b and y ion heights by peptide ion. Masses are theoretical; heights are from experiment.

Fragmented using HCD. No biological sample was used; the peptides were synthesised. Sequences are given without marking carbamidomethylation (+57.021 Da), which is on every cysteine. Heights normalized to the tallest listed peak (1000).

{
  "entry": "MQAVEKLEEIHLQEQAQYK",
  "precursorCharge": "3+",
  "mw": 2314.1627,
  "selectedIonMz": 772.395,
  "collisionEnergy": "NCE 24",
  "m_z": [147.113, 260.106, 310.176, 331.143, 430.212, 438.235, 559.254, 572.791, 629.333, 654.834, 693.854, 711.376, 758.376, 766.373, 775.406, 800.433, 814.918, 839.927, 878.965, 894.432, 903.956, 929.476, 939.475, 943.486, 993.021, 1003.504, 1007.516, 1028.539, 1058.519, 1092.568, 1144.575, 1171.603],
  "y": [141, 623, 191, 517, 188, 59, 101, 310, 527, 382, 62, 221, 151, 297, 92, 105, 266, 110, 270, 309, 72, 110, 138, 402, 369, 221, 325, 1000, 224, 172, 102, 160],
  "label": ["y1", "b2", "y2", "b3", "b4", "y3", "b5", "y9(2+)", "y10(2+)", "b11(2+)", "y11(2+)", "b12(2+)", "y12(2+)", "y6", "b13(2+)", "b7", "y13(2+)", "b14(2+)", "y14(2+)", "y7", "b15(2+)", "b8", "b16(2+)", "y15(2+)", "y16(2+)", "b17(2+)", "y8", "y17(2+)", "b9", "y18(2+)", "y9", "b10"]
}

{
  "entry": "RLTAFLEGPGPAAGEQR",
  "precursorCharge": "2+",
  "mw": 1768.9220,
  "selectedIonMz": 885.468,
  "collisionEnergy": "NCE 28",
  "m_z": [175.119, 270.192, 303.178, 442.277, 489.242, 560.279, 589.346, 605.833, 702.430, 728.369, 734.383, 785.390, 798.412, 831.472, 882.443, 888.494, 939.464, 1042.568, 1068.507, 1181.591, 1210.658, 1281.695, 1328.659, 1338.716, 1399.696, 1467.759, 1500.744, 1595.818, 1613.828],
  "y": [266, 44, 662, 68, 44, 51, 97, 40, 114, 37, 59, 48, 39, 818, 130, 172, 1000, 136, 103, 71, 96, 162, 84, 69, 51, 570, 107, 149, 188],
  "label": ["y1", "b2", "y2", "b4", "y4", "y5", "b5", "b12(2+)", "b6", "y7", "b15(2+)", "y8", "b16(2+)", "b7", "y9", "b8", "y10", "b10", "y11", "y12", "b12", "b13", "y13", "b14", "y14", "b15", "y15", "b16", "y16"]
}

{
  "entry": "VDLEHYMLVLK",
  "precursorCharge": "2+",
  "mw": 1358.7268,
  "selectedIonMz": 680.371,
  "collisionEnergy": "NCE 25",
  "m_z": [147.113, 215.103, 260.197, 328.187, 359.265, 452.260, 457.229, 472.349, 501.242, 516.781, 550.776, 573.323, 594.288, 603.390, 630.836, 757.352, 766.453, 888.392, 903.512, 1001.476, 1032.555, 1100.544, 1145.639, 1213.629, 1260.666],
  "y": [419, 156, 496, 156, 104, 272, 90, 87, 52, 115, 45, 1000, 219, 158, 510, 130, 328, 143, 483, 353, 247, 595, 100, 193, 43],
  "label": ["y1", "b2", "y2", "b3", "y3", "y7(2+)", "b4", "y4", "b8(2+)", "y8(2+)", "b9(2+)", "y9(2+)", "b5", "y5", "y10(2+)", "b6", "y6", "b7", "y7", "b8", "y8", "b9", "y9", "b10", "y10"]
}

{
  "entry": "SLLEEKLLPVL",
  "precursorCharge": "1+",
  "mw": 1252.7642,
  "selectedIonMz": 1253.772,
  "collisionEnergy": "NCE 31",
  "m_z": [201.123, 314.207, 443.250, 572.293, 700.388, 813.472, 926.556],
  "y": [59, 146, 206, 215, 185, 1000, 749],
  "label": ["b2", "b3", "b4", "b5", "b6", "b7", "b8"]
}

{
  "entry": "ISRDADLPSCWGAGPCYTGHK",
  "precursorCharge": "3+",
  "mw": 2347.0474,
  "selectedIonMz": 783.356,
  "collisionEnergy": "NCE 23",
  "m_z": [147.113, 431.697, 460.208, 495.727, 524.237, 558.261, 605.304, 617.277, 651.301, 658.315, 679.812, 697.292, 715.330, 743.841, 765.335, 771.400, 789.335, 845.877, 862.388, 919.409, 955.484, 990.446, 1004.438, 1047.468, 1115.515, 1233.547, 1301.594, 1429.653],
  "y": [259, 271, 451, 166, 259, 151, 142, 292, 196, 398, 573, 203, 437, 210, 651, 1000, 561, 359, 428, 886, 153, 374, 176, 544, 385, 267, 202, 204],
  "label": ["y1", "y7(2+)", "y8(2+)", "y9(2+)", "y10(2+)", "b10(2+)", "y5", "y11(2+)", "b11(2+)", "b6", "b12(2+)", "y12(2+)", "b13(2+)", "b14(2+)", "y6", "b7", "y14(2+)", "y15(2+)", "y7", "y8", "b9", "y9", "b18(2+)", "y10", "b10", "y11", "b11", "b13"]
}

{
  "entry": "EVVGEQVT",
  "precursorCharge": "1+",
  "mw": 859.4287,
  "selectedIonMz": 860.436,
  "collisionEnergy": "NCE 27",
  "m_z": [120.066, 219.134, 229.118, 328.187, 347.193, 385.208, 476.235, 514.251, 533.257, 632.325, 642.309, 741.378],
  "y": [96, 35, 338, 215, 262, 146, 34, 414, 69, 350, 1000, 671],
  "label": ["y1", "y2", "b2", "b3", "y3", "b4", "y4", "b5", "y5", "y6", "b6", "b7"]
}

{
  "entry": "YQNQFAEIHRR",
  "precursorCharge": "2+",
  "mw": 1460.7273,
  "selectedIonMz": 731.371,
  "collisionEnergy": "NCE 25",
  "m_z": [175.119, 292.129, 468.279, 528.789, 581.363, 585.810, 881.379, 1287.623],
  "y": [1000, 372, 163, 215, 429, 203, 200, 737],
  "label": ["y1", "b2", "y3", "y8(2+)", "y4", "y9(2+)", "b7", "b10"]
}